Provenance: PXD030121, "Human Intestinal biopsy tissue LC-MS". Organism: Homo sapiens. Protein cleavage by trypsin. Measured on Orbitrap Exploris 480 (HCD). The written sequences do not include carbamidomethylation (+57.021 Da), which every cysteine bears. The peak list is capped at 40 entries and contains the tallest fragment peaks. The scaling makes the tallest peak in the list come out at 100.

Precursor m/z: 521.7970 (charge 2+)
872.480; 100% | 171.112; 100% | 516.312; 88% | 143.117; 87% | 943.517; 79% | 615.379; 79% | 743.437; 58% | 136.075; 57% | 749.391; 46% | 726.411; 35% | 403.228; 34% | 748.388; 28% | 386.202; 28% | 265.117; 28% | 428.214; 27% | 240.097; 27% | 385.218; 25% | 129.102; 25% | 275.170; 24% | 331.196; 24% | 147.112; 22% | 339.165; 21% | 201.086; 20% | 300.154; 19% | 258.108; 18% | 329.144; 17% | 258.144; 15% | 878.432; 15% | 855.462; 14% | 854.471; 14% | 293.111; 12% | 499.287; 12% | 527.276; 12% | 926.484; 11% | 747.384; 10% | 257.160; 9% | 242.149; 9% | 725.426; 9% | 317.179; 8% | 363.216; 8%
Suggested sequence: VAEQVLQQK
How sure: confident, 99%
PTMs: none | Calculated monoisotopic mass: 1041.5819 Da | Mass error: -2.3 ppm | Intensity explained: 78% | Backbone bonds with an ion: 8 of 8 | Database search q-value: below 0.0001 | Protein match: Interferon-induced 35 kDa protein (IFI35, P80217) | Position in protein: 90-98 | Organism: Homo sapiens | Neutral mass: 1041.579 Da | Order taken from the database: none
Annotation:
- y7, 872.480
- b2, 171.112
- y4, 516.312
- a2, 143.117
- y8, 943.517
- y5, 615.379
- y6, 743.437
- y6-NH3, 726.411
- y3, 403.228
- y3-NH3, 386.202
- b4, 428.214
- EQ-H2O internal, 240.097
- y3-H2O, 385.218
- y1-H2O, 129.102
- y2, 275.170
- y1, 147.112
- AE internal, 201.086
- b3, 300.154
- EQ internal, 258.108
- AEQ internal, 329.144
- y2-NH3, 258.144
- y7-H2O, 854.471
- y4-NH3, 499.287
- b5, 527.276
- y8-NH3, 926.484
- y2-H2O, 257.160
- LQ internal, 242.149